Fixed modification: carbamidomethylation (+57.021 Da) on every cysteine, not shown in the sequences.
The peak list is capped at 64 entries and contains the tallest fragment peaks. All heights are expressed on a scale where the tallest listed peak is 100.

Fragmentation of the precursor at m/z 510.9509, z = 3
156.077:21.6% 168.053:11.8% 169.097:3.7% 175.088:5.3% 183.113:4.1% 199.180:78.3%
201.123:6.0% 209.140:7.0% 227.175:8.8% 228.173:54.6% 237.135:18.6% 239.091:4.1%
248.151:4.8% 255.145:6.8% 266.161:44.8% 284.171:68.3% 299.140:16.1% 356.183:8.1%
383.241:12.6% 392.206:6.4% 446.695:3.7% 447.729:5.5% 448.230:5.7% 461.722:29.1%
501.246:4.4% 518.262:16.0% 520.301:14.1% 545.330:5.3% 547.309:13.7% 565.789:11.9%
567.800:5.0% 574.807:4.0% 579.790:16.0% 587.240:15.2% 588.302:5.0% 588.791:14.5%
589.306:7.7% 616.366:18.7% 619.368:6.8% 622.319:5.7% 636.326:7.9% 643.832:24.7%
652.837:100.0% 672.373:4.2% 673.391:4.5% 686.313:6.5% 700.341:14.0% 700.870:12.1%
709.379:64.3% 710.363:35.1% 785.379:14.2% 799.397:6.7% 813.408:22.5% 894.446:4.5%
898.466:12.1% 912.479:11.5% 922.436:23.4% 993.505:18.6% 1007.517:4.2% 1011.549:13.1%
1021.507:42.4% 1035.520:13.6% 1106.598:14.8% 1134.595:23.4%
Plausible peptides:
1) LLGEREDVVHVHK: very high
Error: -0.4 ppm; Bonds covered: 7 of 12; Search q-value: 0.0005; From protein: Peptidyl-glycine alpha-amidating monooxygenase (PAM, P19021); Location: 397-409; Taxon: Homo sapiens; Observed mass: 1529.831 Da; Residues the ladder does not order: G3-D7, H12-K13
Peak identities: 652.837 [y11++], 199.180 [a2], 284.171 [y2], 709.379 [y12++], 266.161 [y2-H2O], 643.832 [y11-H2O++], 813.408 [b7], 237.135 [int(VH)], 520.301 [y4], 1011.549 [b9], 383.241 [y3], 700.870 [y12-NH3++], 912.479 [b8], 227.175 [b2], 209.140 [int(VH-CO)], 619.368 [y5], 448.230 [b8-NH3++], 574.807 [b10++]

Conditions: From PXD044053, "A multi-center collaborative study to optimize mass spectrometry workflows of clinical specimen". Organism(s): Homo sapiens. Proteolysis: trypsin. For these spectra the fragmentation method was HCD.